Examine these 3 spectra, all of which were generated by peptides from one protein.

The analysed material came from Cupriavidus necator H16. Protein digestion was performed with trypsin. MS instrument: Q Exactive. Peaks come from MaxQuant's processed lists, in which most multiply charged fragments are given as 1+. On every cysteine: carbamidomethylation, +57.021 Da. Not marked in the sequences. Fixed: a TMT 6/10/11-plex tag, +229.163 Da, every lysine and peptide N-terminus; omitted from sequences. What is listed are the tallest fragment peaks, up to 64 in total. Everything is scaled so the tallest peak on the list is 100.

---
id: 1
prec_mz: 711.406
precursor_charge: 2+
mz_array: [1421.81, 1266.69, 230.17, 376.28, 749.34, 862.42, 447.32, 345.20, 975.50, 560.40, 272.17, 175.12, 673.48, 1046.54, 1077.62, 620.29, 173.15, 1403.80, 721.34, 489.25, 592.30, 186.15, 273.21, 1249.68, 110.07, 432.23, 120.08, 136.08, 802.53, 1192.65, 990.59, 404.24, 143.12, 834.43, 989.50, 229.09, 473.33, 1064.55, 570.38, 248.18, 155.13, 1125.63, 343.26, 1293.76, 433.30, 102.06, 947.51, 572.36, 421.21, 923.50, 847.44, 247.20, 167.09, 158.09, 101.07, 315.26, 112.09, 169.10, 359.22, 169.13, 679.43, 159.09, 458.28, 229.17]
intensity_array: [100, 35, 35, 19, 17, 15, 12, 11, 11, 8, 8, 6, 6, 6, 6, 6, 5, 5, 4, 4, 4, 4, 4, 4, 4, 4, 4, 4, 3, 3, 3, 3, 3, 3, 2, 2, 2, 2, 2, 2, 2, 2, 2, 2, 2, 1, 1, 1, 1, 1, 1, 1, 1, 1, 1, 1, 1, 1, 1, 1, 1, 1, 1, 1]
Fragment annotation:
- imm(E), 102.06
- whole tag, 230.17
- b1, 345.20
- y1, 376.28
- a2, 404.24
- b2, 432.23
- y2, 447.32
- y6-H2O^2, 458.28
- b3, 489.25
- y3, 560.40
- a4, 592.30
- b4, 620.29
- y4, 673.48
- a5, 721.34
- b5, 749.34
- y5, 802.53
- a6, 834.43
- b6, 862.42
- a7, 947.51
- b7, 975.50
- y7, 990.59
- b8, 1046.54
- y8, 1077.62
- prec, 1421.81
Best candidate: DSGMELLAK - very strong, 99%

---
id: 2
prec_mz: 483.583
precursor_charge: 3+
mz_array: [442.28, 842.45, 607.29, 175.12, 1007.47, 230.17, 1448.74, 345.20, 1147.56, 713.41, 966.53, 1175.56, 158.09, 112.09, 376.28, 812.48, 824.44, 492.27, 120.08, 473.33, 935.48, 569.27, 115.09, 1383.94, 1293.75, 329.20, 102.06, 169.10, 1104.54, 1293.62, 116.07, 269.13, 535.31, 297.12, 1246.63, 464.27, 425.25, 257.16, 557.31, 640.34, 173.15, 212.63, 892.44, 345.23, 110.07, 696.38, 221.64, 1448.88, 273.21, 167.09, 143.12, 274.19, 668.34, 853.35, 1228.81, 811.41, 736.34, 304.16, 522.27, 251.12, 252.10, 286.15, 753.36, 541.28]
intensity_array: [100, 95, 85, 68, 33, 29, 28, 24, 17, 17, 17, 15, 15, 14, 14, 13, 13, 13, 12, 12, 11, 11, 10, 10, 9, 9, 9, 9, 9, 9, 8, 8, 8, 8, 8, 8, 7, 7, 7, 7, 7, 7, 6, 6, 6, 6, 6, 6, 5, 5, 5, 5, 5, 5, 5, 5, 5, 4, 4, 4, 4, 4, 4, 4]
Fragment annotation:
- imm(E), 102.06
- imm(R-NH3), 112.09
- imm(F), 120.08
- y1-NH3, 158.09
- internal-PA, 169.10
- y1, 175.12
- y4^2, 221.64
- whole tag, 230.17
- y2-NH3, 257.16
- y2, 274.19
- internal-ER, 286.15
- b1, 345.20
- y3, 345.23
- y4-NH3, 425.25
- y4, 442.28
- a2, 464.27
- b2, 492.27
- y5, 557.31
- b3, 607.29
- y6-NH3, 696.38
- y6, 713.41
- b4, 736.34
- y7-H2O, 824.44
- y7, 842.45
- b5, 892.44
- b6, 1007.47
- y9, 1104.54
- a8, 1147.56
- b8, 1175.56
- prec, 1448.74
Best candidate: DFDERDPAVR - very strong, 99%

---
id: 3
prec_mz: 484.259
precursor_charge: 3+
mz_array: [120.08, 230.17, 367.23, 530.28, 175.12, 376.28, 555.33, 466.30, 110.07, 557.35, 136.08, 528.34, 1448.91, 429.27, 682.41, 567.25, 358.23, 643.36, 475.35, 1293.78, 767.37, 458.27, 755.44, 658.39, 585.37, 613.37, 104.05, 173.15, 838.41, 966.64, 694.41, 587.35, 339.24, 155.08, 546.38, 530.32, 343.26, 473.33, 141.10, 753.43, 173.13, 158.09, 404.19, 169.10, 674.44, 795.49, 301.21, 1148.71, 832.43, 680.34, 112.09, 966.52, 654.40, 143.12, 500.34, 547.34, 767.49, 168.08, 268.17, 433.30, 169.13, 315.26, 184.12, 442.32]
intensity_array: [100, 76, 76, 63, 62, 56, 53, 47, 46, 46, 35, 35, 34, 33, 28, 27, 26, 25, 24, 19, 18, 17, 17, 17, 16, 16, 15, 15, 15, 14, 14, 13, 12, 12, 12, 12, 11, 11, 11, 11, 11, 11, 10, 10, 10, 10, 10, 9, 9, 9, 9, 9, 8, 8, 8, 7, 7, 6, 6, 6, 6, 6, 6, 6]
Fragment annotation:
- imm(H), 110.07
- imm(R-NH3), 112.09
- imm(F), 120.08
- imm(Y), 136.08
- y1-NH3, 158.09
- y1, 175.12
- b1^2, 184.12
- whole tag, 230.17
- a1, 339.24
- b1, 367.23
- y3, 404.19
- b2, 466.30
- y4, 567.25
- a3, 585.37
- b3, 613.37
- y5, 680.34
- b5-H2O, 753.43
- y6, 767.37
- y7, 838.41
Best candidate: HVFASLYNDR - very strong, 99%

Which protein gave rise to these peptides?
Phosphoenolpyruvate synthase (ppsA, Q0KA33).

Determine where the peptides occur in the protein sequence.
HVFASLYNDR (164-173), DSGMELLAK (718-726), DFDERDPAVR (727-736).

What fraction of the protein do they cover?
Residues covered: 29; residues in the protein: 794; coverage: 4%.